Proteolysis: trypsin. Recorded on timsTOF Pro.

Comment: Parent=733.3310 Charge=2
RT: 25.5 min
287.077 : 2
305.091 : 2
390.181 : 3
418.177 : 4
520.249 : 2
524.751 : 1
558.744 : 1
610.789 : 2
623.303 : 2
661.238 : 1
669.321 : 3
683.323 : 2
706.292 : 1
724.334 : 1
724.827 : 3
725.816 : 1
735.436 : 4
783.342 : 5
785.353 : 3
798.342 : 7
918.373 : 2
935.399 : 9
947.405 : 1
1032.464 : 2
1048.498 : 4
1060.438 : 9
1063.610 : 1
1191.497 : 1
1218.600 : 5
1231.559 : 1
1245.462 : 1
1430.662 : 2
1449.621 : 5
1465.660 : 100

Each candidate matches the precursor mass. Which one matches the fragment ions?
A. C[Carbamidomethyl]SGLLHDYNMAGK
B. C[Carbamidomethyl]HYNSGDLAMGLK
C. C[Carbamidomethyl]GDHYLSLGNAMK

Candidate A. Matches (b and y ions) = 12 for A, 0 for B and 1 for C.

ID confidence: 0.99
Fragment ions: {"b3-H2O+": 287.08, "b3+": 305.09, "a4+": 390.18, "b4+": 418.18, "y5+": 520.25, "y9++": 524.75, "y6+": 683.32, "prec-H2O++": 724.33, "prec-NH3++": 724.83, "b7+": 783.34, "y7+": 798.34, "y8-NH3+": 918.37, "y8+": 935.40, "a9+": 1032.46, "y9+": 1048.50, "b9+": 1060.44, "b10+": 1191.50, "y11+": 1218.60, "prec+": 1465.66}